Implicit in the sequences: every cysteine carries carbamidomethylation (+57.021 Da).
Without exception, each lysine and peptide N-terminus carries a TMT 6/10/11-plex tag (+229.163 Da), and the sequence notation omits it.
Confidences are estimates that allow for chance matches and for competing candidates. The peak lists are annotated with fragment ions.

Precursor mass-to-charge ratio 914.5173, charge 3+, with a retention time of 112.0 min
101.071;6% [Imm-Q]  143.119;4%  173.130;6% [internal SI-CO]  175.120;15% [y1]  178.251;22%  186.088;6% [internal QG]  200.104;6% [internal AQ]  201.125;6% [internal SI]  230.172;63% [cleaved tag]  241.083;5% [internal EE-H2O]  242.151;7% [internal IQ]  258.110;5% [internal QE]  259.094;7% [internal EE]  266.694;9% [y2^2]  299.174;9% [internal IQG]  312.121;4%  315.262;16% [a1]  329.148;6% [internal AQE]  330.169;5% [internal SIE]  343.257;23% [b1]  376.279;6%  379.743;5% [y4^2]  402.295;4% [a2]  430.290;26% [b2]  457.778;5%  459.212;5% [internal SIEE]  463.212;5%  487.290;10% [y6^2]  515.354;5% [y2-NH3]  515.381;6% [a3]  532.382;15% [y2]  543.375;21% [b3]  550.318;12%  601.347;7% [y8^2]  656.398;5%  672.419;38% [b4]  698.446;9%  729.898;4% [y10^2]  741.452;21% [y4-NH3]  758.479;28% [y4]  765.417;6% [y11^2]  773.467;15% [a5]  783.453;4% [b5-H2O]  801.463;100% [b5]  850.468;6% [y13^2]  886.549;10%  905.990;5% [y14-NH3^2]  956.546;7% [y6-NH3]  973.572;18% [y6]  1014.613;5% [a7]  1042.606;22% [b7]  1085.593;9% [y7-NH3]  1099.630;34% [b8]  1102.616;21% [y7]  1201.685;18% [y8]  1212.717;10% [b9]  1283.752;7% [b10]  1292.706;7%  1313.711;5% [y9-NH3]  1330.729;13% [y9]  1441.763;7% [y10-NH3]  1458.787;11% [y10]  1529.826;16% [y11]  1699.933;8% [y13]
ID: LSIEEIQGLAQEVESQPEKR (prob. 0.99)
Mass error: +10.5 ppm
Intensity explained: 89%
Cleavages seen: 16 of 19
Protein match: Tyrosine--tRNA ligase (tyrS, B8G0N6)

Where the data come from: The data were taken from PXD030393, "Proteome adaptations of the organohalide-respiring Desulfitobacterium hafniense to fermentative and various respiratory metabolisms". Source organism: Desulfitobacterium hafniense DCB-2. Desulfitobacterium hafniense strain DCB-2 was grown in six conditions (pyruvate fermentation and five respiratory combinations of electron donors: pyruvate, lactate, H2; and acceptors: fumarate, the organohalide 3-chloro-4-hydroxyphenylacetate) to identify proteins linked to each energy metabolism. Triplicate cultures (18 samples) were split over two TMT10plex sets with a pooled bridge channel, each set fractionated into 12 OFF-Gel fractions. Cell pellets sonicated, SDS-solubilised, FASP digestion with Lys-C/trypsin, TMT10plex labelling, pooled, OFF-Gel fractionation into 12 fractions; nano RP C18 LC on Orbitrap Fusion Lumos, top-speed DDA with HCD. Conditions of this sample: strain: DCB-2; material: cells; extract: OFF-Gel peptide fraction; fraction: 01. Protease for the digest: trypsin. Spectra from Orbitrap Fusion Lumos, fragmentation method HCD.